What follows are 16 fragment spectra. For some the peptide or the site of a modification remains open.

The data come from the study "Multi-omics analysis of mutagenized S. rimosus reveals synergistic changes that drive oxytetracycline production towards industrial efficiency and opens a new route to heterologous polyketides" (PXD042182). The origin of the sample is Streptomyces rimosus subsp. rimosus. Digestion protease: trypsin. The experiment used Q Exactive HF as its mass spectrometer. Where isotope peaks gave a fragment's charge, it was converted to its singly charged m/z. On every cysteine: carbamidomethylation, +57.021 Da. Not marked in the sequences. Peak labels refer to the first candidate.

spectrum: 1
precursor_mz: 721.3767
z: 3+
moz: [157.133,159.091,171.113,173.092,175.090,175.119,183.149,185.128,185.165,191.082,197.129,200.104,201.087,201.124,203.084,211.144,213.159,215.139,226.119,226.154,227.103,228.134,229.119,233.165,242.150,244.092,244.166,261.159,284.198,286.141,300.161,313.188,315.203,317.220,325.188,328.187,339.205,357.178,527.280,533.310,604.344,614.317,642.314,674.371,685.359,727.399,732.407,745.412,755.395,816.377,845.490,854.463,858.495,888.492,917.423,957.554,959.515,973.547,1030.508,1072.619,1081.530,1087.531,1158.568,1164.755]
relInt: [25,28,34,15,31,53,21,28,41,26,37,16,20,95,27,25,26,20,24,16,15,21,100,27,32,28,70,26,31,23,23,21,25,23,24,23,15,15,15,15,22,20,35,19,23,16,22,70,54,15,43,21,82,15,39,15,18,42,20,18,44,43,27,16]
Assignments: -
Best hit: no confident match

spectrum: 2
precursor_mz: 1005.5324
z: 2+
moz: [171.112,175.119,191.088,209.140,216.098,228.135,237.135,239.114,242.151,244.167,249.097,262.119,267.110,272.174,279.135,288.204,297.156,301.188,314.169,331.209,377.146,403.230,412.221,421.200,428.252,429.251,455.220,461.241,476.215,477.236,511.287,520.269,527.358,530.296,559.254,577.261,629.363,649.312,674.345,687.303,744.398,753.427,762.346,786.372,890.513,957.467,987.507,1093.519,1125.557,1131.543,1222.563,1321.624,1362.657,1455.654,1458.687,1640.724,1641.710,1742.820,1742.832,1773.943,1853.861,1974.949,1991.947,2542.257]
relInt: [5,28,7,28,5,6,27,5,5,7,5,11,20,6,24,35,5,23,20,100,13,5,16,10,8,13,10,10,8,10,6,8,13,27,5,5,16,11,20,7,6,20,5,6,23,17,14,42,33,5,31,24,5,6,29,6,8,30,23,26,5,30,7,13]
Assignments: 753.427 -> y7, 1773.943 -> y17, 237.135 -> b2, 530.296 -> y11-H2O 2+, 209.140 -> a2
Best hit: HVPDEIIEAPGVPHTLTGK
Chance of being right: 30%
Close rivals: none found

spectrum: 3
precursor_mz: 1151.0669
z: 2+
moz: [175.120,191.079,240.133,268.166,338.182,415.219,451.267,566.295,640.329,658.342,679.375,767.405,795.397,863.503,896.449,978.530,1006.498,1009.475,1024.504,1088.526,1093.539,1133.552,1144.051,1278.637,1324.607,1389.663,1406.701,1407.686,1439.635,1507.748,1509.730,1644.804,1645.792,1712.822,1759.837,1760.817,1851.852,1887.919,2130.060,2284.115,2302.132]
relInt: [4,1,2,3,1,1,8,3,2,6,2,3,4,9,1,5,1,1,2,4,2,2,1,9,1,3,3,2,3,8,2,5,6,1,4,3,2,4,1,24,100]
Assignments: -
Best hit: none found

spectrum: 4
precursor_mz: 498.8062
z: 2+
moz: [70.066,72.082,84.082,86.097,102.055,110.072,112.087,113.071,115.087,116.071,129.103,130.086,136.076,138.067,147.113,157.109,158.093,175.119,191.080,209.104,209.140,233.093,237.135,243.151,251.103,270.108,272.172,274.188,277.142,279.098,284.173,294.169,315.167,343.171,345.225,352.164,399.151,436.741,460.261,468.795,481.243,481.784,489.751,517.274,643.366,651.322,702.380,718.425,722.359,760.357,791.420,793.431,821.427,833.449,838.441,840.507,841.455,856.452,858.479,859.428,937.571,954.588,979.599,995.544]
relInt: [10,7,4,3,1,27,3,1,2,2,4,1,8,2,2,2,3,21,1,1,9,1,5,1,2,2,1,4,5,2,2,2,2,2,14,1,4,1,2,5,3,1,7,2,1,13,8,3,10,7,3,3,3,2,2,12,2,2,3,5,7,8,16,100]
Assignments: -
Best hit: none found

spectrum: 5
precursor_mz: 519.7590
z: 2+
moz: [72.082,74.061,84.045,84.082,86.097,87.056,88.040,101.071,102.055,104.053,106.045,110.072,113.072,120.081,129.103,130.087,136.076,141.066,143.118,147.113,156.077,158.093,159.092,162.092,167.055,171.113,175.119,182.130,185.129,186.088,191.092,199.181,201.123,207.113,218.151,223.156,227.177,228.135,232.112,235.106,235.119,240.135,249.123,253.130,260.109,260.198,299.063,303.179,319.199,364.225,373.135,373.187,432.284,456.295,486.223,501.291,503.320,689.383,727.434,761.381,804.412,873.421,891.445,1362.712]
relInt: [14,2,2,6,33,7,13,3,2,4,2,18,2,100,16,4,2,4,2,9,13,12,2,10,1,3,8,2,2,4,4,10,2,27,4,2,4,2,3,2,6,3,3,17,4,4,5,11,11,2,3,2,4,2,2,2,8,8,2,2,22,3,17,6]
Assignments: -
Best hit: no peptide assigned

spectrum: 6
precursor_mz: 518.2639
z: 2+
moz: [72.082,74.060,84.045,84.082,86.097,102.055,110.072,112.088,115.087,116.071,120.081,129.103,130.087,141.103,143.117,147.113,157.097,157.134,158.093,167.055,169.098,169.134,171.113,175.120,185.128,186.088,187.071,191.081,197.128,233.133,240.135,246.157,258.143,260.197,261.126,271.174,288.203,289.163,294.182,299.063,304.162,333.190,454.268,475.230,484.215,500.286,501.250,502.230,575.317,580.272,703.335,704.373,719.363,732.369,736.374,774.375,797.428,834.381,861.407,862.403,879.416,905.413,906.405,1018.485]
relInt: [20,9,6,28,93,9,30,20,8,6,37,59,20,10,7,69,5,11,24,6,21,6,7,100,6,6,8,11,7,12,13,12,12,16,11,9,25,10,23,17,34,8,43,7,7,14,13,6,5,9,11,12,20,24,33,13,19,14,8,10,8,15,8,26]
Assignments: 175.120 -> y1, 304.162 -> y2, 580.272 -> y4, 736.374 -> y5, 185.128 -> b2, 732.369 -> b6, 861.407 -> b7, 158.093 -> y1-NH3, 834.381 -> y6-NH3, 905.413 -> y7-NH3, 157.134 -> a2, 704.373 -> a6, 84.045 -> imm. E-H2O, 86.097 -> imm. L/I, 102.055 -> imm. E, 112.088 -> imm. R-NH3, 120.081 -> imm. F
Best hit: IADRFEER
Chance of being right: 80%
Close rivals: none found

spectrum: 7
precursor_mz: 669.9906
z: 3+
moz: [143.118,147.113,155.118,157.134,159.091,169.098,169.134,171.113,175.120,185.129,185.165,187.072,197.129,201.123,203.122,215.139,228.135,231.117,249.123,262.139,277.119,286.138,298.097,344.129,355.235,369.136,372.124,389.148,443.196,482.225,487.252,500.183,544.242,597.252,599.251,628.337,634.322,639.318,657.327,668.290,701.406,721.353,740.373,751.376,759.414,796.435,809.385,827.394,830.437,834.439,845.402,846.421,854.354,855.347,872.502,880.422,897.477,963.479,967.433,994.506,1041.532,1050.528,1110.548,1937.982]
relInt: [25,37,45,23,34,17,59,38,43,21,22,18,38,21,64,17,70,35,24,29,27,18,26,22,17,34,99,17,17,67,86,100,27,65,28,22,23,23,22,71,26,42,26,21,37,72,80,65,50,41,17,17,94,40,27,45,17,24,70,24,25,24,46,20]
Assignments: 147.113 -> y1, 262.139 -> y2, 482.225 -> y4, 544.242 -> b5, 657.327 -> b6, 845.402 -> b8, 1041.532 -> b10, 639.318 -> b6-H2O, 740.373 -> b7-H2O, 827.394 -> b8-H2O, 171.113 -> a2
Best hit: TPMVDLTSPVLGEANGYDK with an M+1 precursor
Chance of being right: 85%
Close rivals: none found

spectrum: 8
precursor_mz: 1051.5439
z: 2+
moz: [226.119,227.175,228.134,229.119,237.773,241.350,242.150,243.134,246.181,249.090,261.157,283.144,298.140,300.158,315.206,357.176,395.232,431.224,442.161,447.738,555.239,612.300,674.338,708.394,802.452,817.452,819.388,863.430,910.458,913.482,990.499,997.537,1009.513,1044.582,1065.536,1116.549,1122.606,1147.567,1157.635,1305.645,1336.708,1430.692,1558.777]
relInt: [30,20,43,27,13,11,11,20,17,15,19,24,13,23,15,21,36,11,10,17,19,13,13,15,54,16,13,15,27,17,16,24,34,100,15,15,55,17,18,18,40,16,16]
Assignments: 802.452 -> y7, 442.161 -> b3, 555.239 -> b4, 1116.549 -> b8
Best hit: DYYLERIYPSFGNLVPR
Chance of being right: 40%
Close rivals: none found

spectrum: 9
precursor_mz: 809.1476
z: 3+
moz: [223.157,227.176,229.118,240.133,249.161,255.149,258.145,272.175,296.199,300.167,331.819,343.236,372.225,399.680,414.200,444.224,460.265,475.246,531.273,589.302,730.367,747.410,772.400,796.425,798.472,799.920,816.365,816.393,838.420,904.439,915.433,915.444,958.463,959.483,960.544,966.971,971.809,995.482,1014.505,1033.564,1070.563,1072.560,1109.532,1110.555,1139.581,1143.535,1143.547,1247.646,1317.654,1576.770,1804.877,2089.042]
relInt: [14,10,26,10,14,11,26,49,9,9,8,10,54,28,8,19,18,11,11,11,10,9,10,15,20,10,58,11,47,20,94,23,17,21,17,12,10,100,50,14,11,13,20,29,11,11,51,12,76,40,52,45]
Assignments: 272.175 -> y2, 255.149 -> y2-NH3
Best hit: AAYVPVRPPLVRAPYVPLPPPR
Chance of being right: 50%
Close rivals: none found

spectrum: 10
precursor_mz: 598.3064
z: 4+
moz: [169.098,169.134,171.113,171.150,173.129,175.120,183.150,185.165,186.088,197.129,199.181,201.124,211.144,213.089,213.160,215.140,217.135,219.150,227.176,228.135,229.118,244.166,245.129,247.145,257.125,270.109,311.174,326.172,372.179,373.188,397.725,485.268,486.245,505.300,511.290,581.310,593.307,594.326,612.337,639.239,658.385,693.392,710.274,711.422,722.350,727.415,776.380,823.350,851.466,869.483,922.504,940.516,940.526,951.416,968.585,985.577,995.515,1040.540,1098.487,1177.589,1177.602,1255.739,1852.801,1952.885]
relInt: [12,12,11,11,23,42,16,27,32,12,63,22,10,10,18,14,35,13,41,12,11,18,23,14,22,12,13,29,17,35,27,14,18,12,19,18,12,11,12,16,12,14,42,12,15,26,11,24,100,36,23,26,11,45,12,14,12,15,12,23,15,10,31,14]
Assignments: 175.120 -> y1, 1040.540 -> y8, 1177.589 -> y9, 1852.801 -> y15, 227.176 -> b2, 199.181 -> a2
Best hit: LIIVVDADCDVHNLHEVSWR
Chance of being right: 50%
Close rivals: none found

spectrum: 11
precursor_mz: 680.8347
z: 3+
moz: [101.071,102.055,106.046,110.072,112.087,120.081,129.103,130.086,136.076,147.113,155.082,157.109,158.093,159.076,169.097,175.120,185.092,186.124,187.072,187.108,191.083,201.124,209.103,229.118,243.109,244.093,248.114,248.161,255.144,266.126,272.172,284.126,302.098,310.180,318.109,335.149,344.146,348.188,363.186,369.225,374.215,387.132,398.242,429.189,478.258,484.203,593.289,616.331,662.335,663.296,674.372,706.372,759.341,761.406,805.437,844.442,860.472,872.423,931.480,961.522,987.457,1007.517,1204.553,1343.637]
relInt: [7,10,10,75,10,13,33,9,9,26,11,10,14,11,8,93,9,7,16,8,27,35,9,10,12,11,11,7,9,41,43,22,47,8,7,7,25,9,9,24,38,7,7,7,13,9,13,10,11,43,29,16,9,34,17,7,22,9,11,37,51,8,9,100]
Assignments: -
Best hit: unidentified

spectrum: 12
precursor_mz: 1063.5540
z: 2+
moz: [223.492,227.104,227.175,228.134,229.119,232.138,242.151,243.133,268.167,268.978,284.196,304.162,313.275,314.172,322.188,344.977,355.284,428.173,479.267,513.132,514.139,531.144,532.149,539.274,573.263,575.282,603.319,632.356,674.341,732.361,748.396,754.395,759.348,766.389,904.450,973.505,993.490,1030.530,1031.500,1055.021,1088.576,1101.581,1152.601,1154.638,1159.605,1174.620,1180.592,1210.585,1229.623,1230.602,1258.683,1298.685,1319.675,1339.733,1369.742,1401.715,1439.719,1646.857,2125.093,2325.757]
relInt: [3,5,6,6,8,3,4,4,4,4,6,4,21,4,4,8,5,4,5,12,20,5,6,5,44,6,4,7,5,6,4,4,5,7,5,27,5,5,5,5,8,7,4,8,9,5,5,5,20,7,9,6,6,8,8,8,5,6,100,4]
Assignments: -
Best hit: not identified

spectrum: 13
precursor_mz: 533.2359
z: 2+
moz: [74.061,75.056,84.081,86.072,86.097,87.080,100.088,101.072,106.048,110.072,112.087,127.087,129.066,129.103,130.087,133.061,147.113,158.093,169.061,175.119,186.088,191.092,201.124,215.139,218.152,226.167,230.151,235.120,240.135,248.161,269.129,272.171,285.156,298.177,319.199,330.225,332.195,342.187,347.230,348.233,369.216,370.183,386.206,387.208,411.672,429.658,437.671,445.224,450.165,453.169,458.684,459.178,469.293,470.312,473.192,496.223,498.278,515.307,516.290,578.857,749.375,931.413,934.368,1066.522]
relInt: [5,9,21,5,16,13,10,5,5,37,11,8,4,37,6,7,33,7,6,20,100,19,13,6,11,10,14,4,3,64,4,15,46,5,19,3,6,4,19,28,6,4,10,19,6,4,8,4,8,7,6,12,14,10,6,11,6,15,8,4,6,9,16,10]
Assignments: -
Best hit: no peptide assigned

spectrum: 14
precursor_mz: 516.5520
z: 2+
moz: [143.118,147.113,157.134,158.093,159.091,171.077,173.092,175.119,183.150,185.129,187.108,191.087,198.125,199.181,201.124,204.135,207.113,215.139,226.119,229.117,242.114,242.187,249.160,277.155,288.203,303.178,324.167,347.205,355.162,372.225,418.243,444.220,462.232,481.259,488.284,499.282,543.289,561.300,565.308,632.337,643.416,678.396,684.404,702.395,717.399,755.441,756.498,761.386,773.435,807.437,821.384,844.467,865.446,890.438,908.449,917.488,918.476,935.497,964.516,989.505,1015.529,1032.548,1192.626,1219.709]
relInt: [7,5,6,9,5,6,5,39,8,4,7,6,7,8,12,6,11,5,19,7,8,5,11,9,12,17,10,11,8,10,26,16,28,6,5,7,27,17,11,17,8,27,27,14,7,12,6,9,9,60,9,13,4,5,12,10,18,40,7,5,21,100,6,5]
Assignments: -
Best hit: unknown

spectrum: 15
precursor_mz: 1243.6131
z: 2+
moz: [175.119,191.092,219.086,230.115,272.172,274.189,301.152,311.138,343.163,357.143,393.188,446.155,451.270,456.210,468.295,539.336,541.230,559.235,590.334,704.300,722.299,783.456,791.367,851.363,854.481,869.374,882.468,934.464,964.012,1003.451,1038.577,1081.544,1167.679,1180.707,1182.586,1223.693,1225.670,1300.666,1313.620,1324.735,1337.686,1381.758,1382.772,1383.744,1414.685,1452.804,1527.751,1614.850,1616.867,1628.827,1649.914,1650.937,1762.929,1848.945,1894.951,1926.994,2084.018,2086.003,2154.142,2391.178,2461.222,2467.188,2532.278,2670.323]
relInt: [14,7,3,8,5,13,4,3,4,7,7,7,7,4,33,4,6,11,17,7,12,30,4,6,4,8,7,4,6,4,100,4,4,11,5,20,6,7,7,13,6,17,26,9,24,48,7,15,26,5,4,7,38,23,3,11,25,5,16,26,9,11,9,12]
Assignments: -
Best hit: none found

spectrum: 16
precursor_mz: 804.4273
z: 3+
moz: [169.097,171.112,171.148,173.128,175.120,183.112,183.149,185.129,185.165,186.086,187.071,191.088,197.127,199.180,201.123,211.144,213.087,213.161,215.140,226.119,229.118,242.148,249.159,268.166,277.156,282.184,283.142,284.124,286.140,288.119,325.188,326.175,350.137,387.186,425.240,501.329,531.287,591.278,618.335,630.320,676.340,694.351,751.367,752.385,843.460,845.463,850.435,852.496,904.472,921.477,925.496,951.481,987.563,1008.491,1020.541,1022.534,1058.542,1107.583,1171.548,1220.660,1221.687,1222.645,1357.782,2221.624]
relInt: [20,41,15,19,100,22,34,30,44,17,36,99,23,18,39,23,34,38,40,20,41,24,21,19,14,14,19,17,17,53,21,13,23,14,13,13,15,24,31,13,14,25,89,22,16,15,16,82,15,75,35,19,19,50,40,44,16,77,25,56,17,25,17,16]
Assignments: 175.120 -> y1, 850.435 -> y7, 921.477 -> y8, 1022.534 -> y9, 171.112 -> b2, 242.148 -> b3
Best hit: AVAGLSM(+15.99)GGLGALKFTAARPGM(+15.99)FR
Chance of being right: 50%
Close rivals: none found